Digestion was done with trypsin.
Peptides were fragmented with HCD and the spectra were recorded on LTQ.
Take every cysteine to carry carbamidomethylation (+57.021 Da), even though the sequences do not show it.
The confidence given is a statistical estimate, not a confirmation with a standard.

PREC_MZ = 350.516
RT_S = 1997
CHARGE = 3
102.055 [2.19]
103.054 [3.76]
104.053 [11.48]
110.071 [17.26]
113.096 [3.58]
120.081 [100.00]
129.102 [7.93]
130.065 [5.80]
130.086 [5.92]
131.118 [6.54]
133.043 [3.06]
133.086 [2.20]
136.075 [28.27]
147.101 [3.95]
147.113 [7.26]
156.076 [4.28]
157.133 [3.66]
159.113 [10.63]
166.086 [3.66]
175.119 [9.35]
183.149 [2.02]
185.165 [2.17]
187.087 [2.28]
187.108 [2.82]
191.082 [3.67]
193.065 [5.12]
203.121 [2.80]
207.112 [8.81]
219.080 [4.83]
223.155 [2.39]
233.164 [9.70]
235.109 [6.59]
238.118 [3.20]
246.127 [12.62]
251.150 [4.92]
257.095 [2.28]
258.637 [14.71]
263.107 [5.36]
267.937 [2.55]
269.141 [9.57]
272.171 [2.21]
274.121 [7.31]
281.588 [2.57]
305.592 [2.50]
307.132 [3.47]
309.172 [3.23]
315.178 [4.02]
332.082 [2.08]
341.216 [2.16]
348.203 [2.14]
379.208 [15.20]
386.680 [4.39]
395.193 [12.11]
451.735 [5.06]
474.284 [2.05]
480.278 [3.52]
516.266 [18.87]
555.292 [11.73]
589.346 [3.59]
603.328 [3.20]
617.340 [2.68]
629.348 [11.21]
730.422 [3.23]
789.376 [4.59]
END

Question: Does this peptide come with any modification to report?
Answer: No.

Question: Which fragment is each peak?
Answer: imm. H 110.07 | imm. F 120.08 | imm. C(cam) 133.04 | y1 175.12 | internal LH-CO 223.16 | a2 233.16 | internal LC-CO 246.13 | internal LH 251.15 | y4++ 258.64 | internal LC 274.12 | y5++ 315.18 | y3 379.21 | y6-NH3++ 386.68 | y6++ 395.19 | y7++ 451.74 | y4 516.27 | y5 629.35 | y6 789.38

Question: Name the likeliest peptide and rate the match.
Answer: FLCLHGFR
Certainty: confident, 99%

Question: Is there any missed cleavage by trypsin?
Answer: Missed cleavages: none.